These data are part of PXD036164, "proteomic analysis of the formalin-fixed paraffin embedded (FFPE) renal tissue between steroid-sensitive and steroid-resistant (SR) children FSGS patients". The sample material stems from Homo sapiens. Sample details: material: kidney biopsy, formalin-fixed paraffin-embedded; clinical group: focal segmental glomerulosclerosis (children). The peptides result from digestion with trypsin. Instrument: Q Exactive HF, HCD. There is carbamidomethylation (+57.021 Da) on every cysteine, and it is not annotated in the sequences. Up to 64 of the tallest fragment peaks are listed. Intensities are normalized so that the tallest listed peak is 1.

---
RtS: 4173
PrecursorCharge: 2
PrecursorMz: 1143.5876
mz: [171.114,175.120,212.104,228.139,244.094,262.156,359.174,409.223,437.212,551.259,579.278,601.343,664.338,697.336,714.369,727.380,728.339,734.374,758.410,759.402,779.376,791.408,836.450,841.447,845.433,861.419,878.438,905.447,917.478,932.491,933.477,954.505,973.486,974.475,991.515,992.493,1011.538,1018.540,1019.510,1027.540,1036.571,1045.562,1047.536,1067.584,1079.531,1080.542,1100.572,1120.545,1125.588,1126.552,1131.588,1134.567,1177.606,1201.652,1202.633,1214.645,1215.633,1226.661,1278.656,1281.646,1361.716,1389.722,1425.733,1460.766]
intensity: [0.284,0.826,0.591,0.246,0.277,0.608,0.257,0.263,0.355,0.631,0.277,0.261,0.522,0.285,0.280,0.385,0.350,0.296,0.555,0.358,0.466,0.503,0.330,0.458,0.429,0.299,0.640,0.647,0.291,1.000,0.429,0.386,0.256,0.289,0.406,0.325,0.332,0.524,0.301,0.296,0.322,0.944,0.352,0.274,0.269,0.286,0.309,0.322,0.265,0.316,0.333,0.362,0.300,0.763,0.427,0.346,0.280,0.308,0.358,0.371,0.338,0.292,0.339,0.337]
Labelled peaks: [(734.37, "y6"), (791.41, "y7 +G"), (905.45, "y8 +N"), (1018.54, "y9 +I"), (1131.59, "y10 +L"), (1278.66, "y11 +F"), (1425.73, "y12 +F"), (171.11, "b2 +AV"), (861.42, "b9"), (841.45, "y8-CH4SO"), (1134.57, "precursor-H2O 2+")]
Hits: {"AVANETGAFFFLINGPE[Methyl]IM[Oxidation]SK": "less likely", "AVANETGAFFFLINGPEIM[Oxidation]SK[Methyl]": "less likely"}
Positional isomers that this scan does not fully resolve.
Precursor neutral mass: 2285.161 Da